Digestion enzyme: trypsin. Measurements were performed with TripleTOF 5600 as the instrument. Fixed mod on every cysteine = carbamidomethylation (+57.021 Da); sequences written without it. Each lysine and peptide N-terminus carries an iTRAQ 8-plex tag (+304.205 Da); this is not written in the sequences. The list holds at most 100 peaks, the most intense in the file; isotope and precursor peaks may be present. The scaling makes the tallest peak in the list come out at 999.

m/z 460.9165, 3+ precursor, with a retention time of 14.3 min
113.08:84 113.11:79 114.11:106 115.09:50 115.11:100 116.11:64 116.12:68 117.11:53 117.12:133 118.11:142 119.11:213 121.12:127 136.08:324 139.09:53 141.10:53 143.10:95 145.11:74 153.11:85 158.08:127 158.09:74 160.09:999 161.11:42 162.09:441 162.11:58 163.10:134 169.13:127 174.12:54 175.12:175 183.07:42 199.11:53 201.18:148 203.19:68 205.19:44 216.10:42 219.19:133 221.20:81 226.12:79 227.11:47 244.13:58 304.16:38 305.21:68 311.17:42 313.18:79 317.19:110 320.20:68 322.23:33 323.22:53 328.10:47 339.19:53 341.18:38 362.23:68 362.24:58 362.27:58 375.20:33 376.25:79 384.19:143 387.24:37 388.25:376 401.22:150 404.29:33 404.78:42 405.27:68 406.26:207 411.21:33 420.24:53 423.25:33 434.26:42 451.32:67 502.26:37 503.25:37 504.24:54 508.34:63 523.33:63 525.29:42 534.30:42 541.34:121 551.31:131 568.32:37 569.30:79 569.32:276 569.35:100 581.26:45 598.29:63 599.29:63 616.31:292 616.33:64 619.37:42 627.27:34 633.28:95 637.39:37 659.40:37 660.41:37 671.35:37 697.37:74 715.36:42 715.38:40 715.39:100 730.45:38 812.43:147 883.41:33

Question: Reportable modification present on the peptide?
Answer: No, there is none to report.

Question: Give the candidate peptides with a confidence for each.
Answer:
* TYPVNTPER | 99%

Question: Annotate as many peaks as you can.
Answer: y1 (175.12); y2 (304.16); y3 (401.22); y4 (502.26); y5 (616.31); y6 (715.38); y7 (812.43); b1 (406.26); b2 (569.32); y1-NH3 (158.09); y3-NH3 (384.19); y5-H2O (598.29); y5-NH3 (599.29); y6-H2O (697.37); b2-H2O (551.31); a2 (541.34); int PVN (311.17); immonium Y (136.08); reporter ion (113.11); reporter ion (114.11); reporter ion (115.11); reporter ion (116.11); reporter ion (116.12); reporter ion (117.11); reporter ion (117.12); reporter ion (118.11); reporter ion (119.11); reporter ion (121.12)

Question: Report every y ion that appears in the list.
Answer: y1, y2, y3, y4, y5, y6 and y7.

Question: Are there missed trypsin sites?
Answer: Missed cleavages: none.

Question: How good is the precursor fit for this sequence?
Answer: The theoretical m/z is 460.9190, which gives an error of -5.4 ppm.